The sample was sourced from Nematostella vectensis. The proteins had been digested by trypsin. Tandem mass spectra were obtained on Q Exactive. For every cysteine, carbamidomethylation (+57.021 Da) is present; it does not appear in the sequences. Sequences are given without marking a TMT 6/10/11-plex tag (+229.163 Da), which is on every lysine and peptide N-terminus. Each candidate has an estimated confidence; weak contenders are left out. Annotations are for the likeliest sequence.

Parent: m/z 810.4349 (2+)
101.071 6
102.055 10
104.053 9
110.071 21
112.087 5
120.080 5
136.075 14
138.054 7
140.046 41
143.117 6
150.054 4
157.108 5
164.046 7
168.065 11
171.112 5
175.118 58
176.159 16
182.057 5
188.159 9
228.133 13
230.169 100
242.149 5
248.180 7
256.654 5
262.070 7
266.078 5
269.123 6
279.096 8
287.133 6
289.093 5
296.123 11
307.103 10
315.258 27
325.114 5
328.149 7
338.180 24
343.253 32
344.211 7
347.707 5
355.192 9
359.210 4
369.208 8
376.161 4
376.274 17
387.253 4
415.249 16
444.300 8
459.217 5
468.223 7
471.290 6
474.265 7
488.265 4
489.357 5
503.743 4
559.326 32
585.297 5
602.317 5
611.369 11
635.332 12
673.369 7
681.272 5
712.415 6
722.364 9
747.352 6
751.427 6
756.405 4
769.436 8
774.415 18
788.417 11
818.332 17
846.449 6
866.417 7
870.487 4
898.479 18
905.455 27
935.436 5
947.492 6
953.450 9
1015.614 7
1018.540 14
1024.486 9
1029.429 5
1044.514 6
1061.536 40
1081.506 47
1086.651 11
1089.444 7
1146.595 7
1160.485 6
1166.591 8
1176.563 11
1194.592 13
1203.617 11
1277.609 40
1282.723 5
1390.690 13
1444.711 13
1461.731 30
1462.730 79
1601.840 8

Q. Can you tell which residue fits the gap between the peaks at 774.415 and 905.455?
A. The gap amounts to 131.040; the matching residue is methionine (M) at residue mass 131.040.

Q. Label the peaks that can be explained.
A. y1 at 175.118, y4 at 474.265, y5 at 602.317, y7 at 846.449, y8 at 947.492, y9 at 1061.536, y10 at 1176.563, y11 at 1277.609, b1 at 343.253, b2 at 444.300, b3 at 559.326, b4 at 673.369, b5 at 774.415, b6 at 905.455, b7 at 1018.540, b8 at 1146.595, b9 at 1203.617, y1-H2O at 157.108, y2-NH3 at 287.133, y5-NH3 at 585.297, y9-NH3 at 1044.514, b5-H2O at 756.405, a1 at 315.258, imm Q at 101.071, imm E at 102.055, imm M at 104.053, imm R-NH3 at 112.087, cleaved tag at 230.169

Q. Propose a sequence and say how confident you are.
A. ITDNTMLQGIER
Certainty: 99%